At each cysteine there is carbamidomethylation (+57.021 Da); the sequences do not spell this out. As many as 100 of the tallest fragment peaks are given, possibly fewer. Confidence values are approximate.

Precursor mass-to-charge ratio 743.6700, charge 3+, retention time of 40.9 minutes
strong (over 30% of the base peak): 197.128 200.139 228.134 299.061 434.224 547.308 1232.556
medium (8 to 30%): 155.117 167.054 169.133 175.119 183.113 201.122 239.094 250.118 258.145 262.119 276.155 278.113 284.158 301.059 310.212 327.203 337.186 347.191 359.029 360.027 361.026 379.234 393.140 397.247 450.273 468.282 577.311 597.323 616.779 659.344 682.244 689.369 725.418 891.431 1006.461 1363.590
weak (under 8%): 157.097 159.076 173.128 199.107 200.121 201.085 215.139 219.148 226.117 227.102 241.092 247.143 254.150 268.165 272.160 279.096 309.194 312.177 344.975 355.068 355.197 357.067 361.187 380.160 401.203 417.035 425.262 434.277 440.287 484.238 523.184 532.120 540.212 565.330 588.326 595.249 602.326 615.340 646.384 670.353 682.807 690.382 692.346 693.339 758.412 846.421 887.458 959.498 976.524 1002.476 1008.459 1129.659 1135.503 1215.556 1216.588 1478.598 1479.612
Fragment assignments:
| m/z | ion |
|---|---|
| 175.12 | y1 |
| 312.18 | y2 |
| 425.26 | y3 |
| 689.37 | y5 |
| 891.43 | y7 |
| 1006.46 | y8 |
| 1135.50 | y9 |
| 1232.56 | y10 |
| 616.78 | y10++ |
| 1363.59 | y11 |
| 228.13 | b2 |
| 327.20 | b3 |
| 309.19 | b3-H2O |
| 200.14 | a2 |
| 361.19 | internal-VFN |
| 393.14 | internal-NYD |
| 540.21 | internal-FNYD |
Possible sequences: {"NIVFNYDMPEDSDTYLHR": "very high, 99%"}
Elemental formula: C98H141N25O33S | Share of listed intensity explained: 32% | Bonds covered: 11 of 17 | From protein: ATP-dependent RNA helicase DDX39A (DDX39A, O00148) | Observed mass: 2227.988 Da | Order not shown by the fragments: N1-I2, F4-D7, S12-D13, T14-Y15

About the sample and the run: Taxon: Homo sapiens. Experimental condition: material: lung tissue; clinical group: lung squamous cell carcinoma tumor; method: label-free LC-MS/MS, Q Exactive, basic reversed-phase fractionation; fraction: bRPLC fraction 03. For these spectra the fragmentation method was HCD.